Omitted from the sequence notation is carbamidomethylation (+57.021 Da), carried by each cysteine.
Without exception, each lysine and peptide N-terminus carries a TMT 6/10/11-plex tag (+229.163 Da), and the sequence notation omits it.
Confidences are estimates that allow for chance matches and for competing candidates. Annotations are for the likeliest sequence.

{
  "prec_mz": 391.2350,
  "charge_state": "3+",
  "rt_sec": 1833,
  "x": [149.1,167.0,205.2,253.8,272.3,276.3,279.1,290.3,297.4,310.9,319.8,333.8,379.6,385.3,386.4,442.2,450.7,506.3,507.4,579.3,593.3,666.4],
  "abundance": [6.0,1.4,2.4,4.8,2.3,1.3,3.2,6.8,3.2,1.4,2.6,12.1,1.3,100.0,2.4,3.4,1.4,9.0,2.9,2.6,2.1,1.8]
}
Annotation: y2 +PR = 272.3; y3(2+) +H = 205.2; y4 +P = 506.3; y4(2+) = 253.8; y5 +S = 593.3; y5(2+) = 297.4; b3 +VIH = 579.3; b3(2+) = 290.3; b4 +S = 666.4; b4(2+) = 333.8; precursor-H2O(3+) = 385.3; y4 iso1 = 507.4
Match: VIHSPHPR
Est. probability: 99%
Modified residues: only the fixed ones | Intensity explained: 86% | Bond coverage: 4 of 7 | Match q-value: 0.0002 | Protein match: glutamine--tRNA ligase (PAPYR_2615, A0ABQ8URK0) | Neutral mass: 1170.683 Da

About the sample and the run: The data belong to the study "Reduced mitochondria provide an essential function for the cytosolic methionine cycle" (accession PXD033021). The sample is from Paratrimastix pyriformis. Sample details: material: cells; tmt channels: differential centrifugation subcellular fractions (LOPIT). Enzymatic digestion was performed using trypsin. Which instrument and fragmentation? Orbitrap Fusion and CID. MS2 resolution: low (0.5 m/z tolerance).